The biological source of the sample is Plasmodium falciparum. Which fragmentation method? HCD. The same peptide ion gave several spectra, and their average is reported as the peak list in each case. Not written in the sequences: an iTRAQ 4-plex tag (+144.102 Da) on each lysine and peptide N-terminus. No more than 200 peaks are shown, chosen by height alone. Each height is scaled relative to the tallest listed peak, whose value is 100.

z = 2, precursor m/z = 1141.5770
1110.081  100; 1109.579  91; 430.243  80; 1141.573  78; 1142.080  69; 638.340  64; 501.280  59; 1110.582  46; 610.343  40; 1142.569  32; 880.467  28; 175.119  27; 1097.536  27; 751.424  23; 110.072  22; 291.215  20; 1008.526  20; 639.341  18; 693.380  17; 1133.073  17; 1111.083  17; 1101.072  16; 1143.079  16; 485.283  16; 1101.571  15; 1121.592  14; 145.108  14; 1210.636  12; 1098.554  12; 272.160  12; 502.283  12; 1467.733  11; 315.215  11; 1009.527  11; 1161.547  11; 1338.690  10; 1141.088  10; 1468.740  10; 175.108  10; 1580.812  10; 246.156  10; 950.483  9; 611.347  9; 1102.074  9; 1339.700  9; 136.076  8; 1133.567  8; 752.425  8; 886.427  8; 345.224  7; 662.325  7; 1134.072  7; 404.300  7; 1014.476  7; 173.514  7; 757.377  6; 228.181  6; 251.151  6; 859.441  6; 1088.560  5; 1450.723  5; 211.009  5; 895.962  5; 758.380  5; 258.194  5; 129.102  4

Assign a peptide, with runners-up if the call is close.
GLDAHLEQIFQEAHGM[Oxidation]VAR [99%]

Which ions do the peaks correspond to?
1110.081 = precursor-CH4SO++ isotope | 1109.579 = precursor-CH4SO++ | 430.243 = b3+ | 1141.573 = precursor++ | 1142.080 = precursor++ isotope | 638.340 = b5+ | 501.280 = b4+ | 1110.582 = precursor-CH4SO++ 2nd isotope | 610.343 = a5+ | 1142.569 = precursor++ 2nd isotope | 880.467 = b7+ | 175.119 = y1+ | 1097.536 = y10-CH4SO+ | 751.424 = b6+ | 110.072 = H immonium | 1008.526 = b8+ | 639.341 = b5+ isotope | 693.380 = y7-CH4SO+ | 1133.073 = precursor-NH3++ | 1111.083 = precursor-CH4SO++ 3rd isotope | 1143.079 = precursor++ 3rd isotope | 485.283 = y5-CH4SO+ | 145.108 = tag ion | 1210.636 = y11-CH4SO+ | 1098.554 = y10-CH4SO+ isotope | 502.283 = b4+ isotope | 1467.733 = y13-CH4SO+ | 315.215 = b2+ | 1009.527 = b8+ isotope | 1161.547 = y10+ | 1338.690 = y12-CH4SO+ | 1468.740 = y13-CH4SO+ isotope | 1580.812 = y14-CH4SO+ | 246.156 = y2+ | 950.483 = y9-CH4SO+ | 611.347 = a5+ isotope | 1339.700 = y12-CH4SO+ isotope | 1133.567 = precursor-NH3++ isotope | 752.425 = b6+ isotope | 886.427 = y8+ | 345.224 = y3+ | 1134.072 = precursor-NH3++ 2nd isotope | 1014.476 = y9+ | 757.377 = y7+ | 251.151 = int HL | 758.380 = y7+ isotope

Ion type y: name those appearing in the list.
y1, y2, y3, y7, y8, y9 and y10.

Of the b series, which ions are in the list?
b2, b3, b4, b5, b6, b7 and b8.

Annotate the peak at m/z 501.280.
m/z 501.280 = b4+; the first 4 residues (GLDA), charge 1+.